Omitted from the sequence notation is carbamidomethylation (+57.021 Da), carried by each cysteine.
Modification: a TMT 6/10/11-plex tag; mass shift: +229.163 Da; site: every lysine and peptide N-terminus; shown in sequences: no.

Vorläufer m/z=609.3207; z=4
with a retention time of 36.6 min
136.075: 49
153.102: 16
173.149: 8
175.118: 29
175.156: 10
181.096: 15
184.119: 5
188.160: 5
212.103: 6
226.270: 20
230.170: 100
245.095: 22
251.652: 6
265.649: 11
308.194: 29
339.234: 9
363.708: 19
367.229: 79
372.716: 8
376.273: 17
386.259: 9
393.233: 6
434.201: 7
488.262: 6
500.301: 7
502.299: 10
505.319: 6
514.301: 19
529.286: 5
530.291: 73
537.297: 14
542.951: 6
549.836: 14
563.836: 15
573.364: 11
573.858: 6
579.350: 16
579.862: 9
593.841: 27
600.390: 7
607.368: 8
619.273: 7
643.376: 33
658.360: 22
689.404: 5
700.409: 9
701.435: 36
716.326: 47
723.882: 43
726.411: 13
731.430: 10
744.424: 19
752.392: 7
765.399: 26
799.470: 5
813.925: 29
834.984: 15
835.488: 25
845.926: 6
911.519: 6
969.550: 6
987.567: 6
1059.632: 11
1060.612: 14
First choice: HYITPM[Oxidation]MELKPNAGSDR (75%) / HYITPMM[Oxidation]ELKPNAGSDR (15%) / HYITP[Oxidation]MMELKPNAGSDR (5%)
The site of the modification is ambiguous.
Measured neutral mass: 2433.254 Da
Assignments, assuming the first: 175.118: y1+; 434.201: y4+; 619.273: y6+; 716.326: y7+; 537.297: y8++; 593.841: y9++; 658.360: y10++; 723.882: y11++; 845.926: y13++; 367.229: b1+; 184.119: b1++; 530.291: b2+; 265.649: b2++; 643.376: b3+; 744.424: b4+; 372.716: b4++; 813.925: y13-CH4SO++; 726.411: b4-H2O+; 363.708: b4-H2O++; 339.234: a1+; 502.299: a2+; 212.103: internal PN; 245.095: internal PM[Oxidation]; 600.390: internal ELK; 731.430: internal MELK; 136.075: Y immonium; 230.170: tag ion

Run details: Taxonomy: Homo sapiens. Recorded for this sample: strain: SaOS-2; material: osteosarcoma cells; tmt mix: MST4 overexpression and empty vector control, three replicates each. Digestion was done with trypsin. Instrument and fragmentation method: Orbitrap Fusion, HCD.